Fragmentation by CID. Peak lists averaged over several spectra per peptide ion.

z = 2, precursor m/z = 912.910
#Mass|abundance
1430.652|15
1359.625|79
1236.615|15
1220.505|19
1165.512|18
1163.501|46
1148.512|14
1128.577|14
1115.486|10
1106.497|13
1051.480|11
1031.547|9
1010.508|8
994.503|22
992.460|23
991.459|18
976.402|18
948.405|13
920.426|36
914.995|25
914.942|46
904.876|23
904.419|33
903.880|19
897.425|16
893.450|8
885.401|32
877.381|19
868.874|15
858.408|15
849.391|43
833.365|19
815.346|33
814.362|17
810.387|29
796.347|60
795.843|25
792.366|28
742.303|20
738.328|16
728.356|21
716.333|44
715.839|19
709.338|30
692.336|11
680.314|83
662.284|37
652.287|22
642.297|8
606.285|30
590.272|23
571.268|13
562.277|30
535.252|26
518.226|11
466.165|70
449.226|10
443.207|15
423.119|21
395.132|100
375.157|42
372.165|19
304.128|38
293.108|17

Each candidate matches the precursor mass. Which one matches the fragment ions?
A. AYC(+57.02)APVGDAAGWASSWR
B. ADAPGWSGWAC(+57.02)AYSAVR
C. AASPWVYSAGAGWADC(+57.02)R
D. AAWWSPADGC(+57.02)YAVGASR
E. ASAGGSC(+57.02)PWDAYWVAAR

Select A (AYC(+57.02)APVGDAAGWASSWR). Matches (b and y ions) = 18 for A, 4 for B, 1 for C, 2 for D and 1 for E.

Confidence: 99%
Identified fragments: 395.132 (b3), 466.165 (b4), 518.226 (y4-NH3), 535.252 (y4), 606.285 (y5), 662.284 (b6), 680.314 (y13++), 715.839 (y14++), 792.366 (y6), 795.843 (y15++), 849.391 (y7), 868.874 (y16-NH3++), 877.381 (y16++), 903.880 (precursor-H2O++), 920.426 (y8), 948.405 (a10), 976.402 (b10), 991.459 (y9), 992.460 (y9 13C), 1106.497 (y10), 1163.501 (y11), 1359.625 (y13), 1430.652 (y14)